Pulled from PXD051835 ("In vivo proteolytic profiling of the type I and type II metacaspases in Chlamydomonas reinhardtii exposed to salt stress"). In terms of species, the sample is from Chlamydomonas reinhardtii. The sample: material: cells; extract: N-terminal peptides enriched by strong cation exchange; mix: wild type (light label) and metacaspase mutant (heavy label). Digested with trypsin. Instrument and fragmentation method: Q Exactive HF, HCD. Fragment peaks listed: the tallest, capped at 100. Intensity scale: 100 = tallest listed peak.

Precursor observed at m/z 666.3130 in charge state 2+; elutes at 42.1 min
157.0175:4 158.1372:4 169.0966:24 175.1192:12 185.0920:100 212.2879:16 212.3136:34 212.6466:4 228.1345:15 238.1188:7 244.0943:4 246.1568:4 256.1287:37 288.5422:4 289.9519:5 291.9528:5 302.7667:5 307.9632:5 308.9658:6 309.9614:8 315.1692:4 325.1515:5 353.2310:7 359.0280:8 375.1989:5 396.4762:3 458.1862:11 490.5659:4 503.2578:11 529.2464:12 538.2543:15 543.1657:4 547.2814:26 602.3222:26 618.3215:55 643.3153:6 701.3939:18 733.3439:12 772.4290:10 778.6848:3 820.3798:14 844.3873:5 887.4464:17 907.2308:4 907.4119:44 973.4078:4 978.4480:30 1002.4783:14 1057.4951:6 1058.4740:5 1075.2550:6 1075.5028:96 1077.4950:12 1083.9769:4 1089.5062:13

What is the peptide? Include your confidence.
GANSDDAVVQEAR (prob. 0.99)

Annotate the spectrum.
ion	m/z
y1	175.1192
y2	246.1568
y3	375.1989
y4	503.2578
b6-NH3	543.1657
y5	602.3222
y6	701.3939
y7	772.4290
y8	887.4464
y9	1002.4783
y10	1089.5062